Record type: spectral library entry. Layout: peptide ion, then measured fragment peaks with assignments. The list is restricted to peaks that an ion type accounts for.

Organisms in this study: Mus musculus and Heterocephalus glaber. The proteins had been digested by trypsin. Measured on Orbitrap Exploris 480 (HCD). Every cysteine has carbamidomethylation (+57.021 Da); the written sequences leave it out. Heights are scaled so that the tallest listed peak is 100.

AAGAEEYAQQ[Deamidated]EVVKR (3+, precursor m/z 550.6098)
[115.087,80%] [a2+] [129.066,29%] [internal AG]
[129.113,5%] [Imm-R] [136.076,36%] [Imm-Y]
[143.082,58%] [b2+] [173.093,13%] [internal AE-CO]
[175.118,32%] [y1+] [200.103,60%] [b3+]
[201.087,21%] [internal AE] [241.081,13%] [internal EE-H2O]
[243.146,12%] [a4+] [258.108,32%] [internal QQ[Deamidated]]
[259.092,28%] [internal EE] [271.141,9%] [b4+]
[303.214,24%] [y2+] [330.131,11%] [internal AEE]
[363.167,10%] [internal YAQ] [369.143,7%] [internal QQ[Deamidated]E-H2O]
[371.219,8%] [y6-H2O++] [387.150,16%] [internal QQ[Deamidated]E]
[402.283,27%] [y3+] [435.248,16%] [y7-H2O++]
[435.742,29%] [y7-NH3++] [444.250,7%] [y7++]
[458.186,8%] [internal AQQ[Deamidated]E] [479.772,34%] [y8++]
[493.194,6%] [internal AEEY] [501.353,27%] [y4+]
[561.306,44%] [y9++] [616.823,18%] [y10-H2O++]
[617.317,14%] [y10-NH3++] [625.824,27%] [y10++]
[630.395,39%] [y5+] [681.343,19%] [y11-H2O++]
[690.344,30%] [y11++] [725.859,17%] [y12++]
[745.367,9%] [y13-H2O++] [754.373,45%] [y13++]
[759.437,82%] [y6+] [869.479,12%] [y7-H2O+]
[870.471,22%] [y7-NH3+] [887.498,69%] [y7+]
[958.529,100%] [y8+] [1104.580,8%] [y9-NH3+]
[1121.596,54%] [y9+] [1250.642,16%] [y10+]
Reliability: 0.98

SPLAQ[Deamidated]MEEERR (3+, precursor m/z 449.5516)
[112.087,3%] [Imm-R-NH3] [157.097,20%] [a2+]
[157.134,2%] [internal LA-CO] [166.115,3%] [y2++]
[167.082,2%] [b2-H2O+] [173.093,6%] [internal AQ[Deamidated]-CO]
[175.119,8%] [y1+] [183.149,15%] [internal PL-CO]
[185.093,10%] [b2+] [185.129,5%] [internal LA]
[201.087,5%] [internal AQ[Deamidated]] [211.146,2%] [internal PL]
[230.636,5%] [y3++] [280.167,3%] [b3-H2O+]
[295.158,4%] [y4++] [331.222,5%] [y2+]
[420.540,14%] [y10+++] [425.198,15%] [y6++]
[443.240,2%] [y3-NH3+] [480.715,4%] [y7-H2O++]
[489.719,16%] [y7++] [525.238,100%] [y8++]
[581.781,92%] [y9++] [630.305,9%] [y10++]
[701.318,5%] [y5-NH3+] [832.365,7%] [y6-NH3+]
[961.405,4%] [y7-NH3+] [1032.433,2%] [y8-NH3+]
Reliability: 0.99

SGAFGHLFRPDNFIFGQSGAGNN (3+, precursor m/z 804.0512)
[110.072,23%] [Imm-H] [120.081,93%] [Imm-F]
[127.051,10%] [b2-H2O+] [133.061,30%] [y1+]
[198.087,19%] [b3-H2O+] [216.098,12%] [b3+]
[230.077,18%] [y2-NH3+] [247.104,18%] [y2+]
[276.135,13%] [internal GAF] [287.099,27%] [y3-NH3+]
[304.125,15%] [y3+] [415.160,17%] [y5-NH3+]
[519.216,11%] [y6+] [557.245,12%] [b6+]
[593.293,19%] [b11++] [650.321,36%] [b12++]
[670.327,20%] [b7+] [723.850,100%] [b13++]
[780.393,81%] [b14++] [853.933,43%] [b15++]
[882.438,25%] [b16++] [946.460,30%] [b17++]
[973.494,21%] [b9+]
Reliability: 0.99

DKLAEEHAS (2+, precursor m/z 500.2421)
[110.071,56%] [Imm-H] [177.088,13%] [y2+]
[185.128,8%] [internal LA] [226.119,88%] [b2-H2O+]
[227.104,9%] [b2-NH3+] [244.129,47%] [b2+]
[267.110,21%] [internal EH] [314.144,49%] [y3+]
[329.219,8%] [a3+] [339.203,38%] [b3-H2O+]
[340.187,9%] [b3-NH3+] [357.213,41%] [b3+]
[403.192,15%] [b7-H2O++] [412.202,45%] [b7++]
[433.723,14%] [y8-H2O++] [467.187,47%] [internal AEEH]
[491.235,12%] [precursor-H2O++] [554.219,11%] [y5-H2O+]
[557.294,9%] [b5+] [572.233,26%] [y5+]
[625.258,12%] [y6-H2O+] [643.269,100%] [y6+]
[668.332,8%] [b6-H2O+] [686.332,21%] [b6+]
[738.342,14%] [y7-H2O+] [756.354,89%] [y7+]
[823.399,10%] [b7+]
Reliability: 0.99